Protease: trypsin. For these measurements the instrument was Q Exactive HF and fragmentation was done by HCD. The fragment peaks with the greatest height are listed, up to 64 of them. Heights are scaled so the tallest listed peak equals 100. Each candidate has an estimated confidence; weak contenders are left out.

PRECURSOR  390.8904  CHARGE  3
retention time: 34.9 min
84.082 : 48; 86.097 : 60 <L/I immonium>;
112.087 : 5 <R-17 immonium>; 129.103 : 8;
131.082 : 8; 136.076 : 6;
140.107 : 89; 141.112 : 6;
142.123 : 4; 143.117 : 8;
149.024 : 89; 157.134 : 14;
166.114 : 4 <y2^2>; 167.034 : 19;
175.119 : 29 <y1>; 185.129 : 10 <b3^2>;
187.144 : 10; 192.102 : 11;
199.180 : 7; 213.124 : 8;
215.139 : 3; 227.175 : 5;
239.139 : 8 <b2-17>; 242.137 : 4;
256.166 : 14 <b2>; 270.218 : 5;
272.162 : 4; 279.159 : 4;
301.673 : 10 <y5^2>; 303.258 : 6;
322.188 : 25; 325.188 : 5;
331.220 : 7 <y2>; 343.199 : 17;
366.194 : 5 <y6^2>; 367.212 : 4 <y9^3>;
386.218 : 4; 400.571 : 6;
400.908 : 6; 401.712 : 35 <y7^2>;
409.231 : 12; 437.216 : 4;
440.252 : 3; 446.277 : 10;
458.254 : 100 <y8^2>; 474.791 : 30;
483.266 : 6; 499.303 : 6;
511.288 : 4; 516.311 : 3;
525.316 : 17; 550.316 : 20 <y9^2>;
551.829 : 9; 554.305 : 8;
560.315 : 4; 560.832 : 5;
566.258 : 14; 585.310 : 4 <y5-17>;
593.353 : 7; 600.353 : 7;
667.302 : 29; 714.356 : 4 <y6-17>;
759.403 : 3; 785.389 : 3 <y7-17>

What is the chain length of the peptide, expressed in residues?
Residues: 10.

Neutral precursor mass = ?
1169.649 Da, found by subtracting 1.00728 from the m/z and multiplying the difference by 3.

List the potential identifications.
{"AK[Propionyl]LAEAAERR": 0.90}